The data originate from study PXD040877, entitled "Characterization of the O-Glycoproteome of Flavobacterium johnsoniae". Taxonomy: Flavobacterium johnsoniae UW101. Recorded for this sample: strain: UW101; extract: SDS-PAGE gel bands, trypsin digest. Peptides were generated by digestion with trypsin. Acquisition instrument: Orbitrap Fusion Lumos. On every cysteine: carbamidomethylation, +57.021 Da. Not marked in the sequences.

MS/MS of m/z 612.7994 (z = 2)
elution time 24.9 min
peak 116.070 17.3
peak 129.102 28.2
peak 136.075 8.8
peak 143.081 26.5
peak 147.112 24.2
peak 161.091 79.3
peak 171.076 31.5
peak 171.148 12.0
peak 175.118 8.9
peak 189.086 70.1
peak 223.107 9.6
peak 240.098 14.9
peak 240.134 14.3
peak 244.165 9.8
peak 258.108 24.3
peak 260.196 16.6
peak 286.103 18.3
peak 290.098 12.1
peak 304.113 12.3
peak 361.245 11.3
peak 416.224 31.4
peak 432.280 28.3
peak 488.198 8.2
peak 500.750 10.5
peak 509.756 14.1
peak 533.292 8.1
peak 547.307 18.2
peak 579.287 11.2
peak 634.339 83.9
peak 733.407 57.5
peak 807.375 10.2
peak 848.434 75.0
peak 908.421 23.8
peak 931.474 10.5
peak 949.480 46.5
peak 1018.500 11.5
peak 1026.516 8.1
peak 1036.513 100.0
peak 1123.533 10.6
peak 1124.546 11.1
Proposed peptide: TSSTDVSDATIK
Chance of being right: 99%
Mass error: -3.2 ppm
Protein's organism: Flavobacterium johnsoniae
Residues the ladder does not order: T1-S2
Peaks accounted for: 129.102 y1-H2O | 147.112 y1 | 161.091 a2 | 171.076 b2-H2O | 189.086 b2 | 258.108 b3-H2O | 260.196 y2 | 286.103 int. STD-H2O | 304.113 int. STD | 361.245 y3 | 432.280 y4 | 509.756 y10-H2O^2 | 547.307 y5 | 634.339 y6 | 733.407 y7 | 848.434 y8 | 931.474 y9-H2O | 949.480 y9 | 1018.500 y10-H2O | 1036.513 y10
Another precursor seems to contribute: SDITNNYPGSR [z=2] - 175.118 y1 | 416.224 y4 | 579.287 y5 | 807.375 y7 | 908.421 y8